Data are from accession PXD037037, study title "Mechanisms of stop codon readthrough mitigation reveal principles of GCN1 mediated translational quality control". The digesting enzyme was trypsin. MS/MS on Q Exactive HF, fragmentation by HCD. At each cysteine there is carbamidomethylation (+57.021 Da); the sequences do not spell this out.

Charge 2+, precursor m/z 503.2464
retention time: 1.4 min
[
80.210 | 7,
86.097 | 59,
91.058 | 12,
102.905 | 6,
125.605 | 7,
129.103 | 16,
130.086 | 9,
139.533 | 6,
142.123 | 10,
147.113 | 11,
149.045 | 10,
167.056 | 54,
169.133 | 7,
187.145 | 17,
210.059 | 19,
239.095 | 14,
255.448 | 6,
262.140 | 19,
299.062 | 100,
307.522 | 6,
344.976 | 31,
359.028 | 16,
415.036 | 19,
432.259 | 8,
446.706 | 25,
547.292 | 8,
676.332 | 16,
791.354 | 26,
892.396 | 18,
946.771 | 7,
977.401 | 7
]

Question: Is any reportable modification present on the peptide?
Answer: No, there is none to report.

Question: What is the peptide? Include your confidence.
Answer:
1. LTDEDREK	0.99

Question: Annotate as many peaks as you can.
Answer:
immonium L/I 86.097
y1-18 129.103
y1-17 130.086
y1 147.113
a2 187.145
y3 432.259
y7^2 446.706
y4 547.292
y5 676.332
y6 791.354
y7 892.396

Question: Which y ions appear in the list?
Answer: y1, y3, y4, y5, y6 and y7.

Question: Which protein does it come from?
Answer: Probable U2 small nuclear ribonucleoprotein A' (mog-2, Q9BLB6, Caenorhabditis elegans), residues 199 to 206 (not unique: other genes encoding it, 1).

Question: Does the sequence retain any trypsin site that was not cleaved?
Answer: Count: 1. Location: after R6.

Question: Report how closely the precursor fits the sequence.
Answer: From the calculated m/z, 503.2460, an error of +0.8 ppm follows.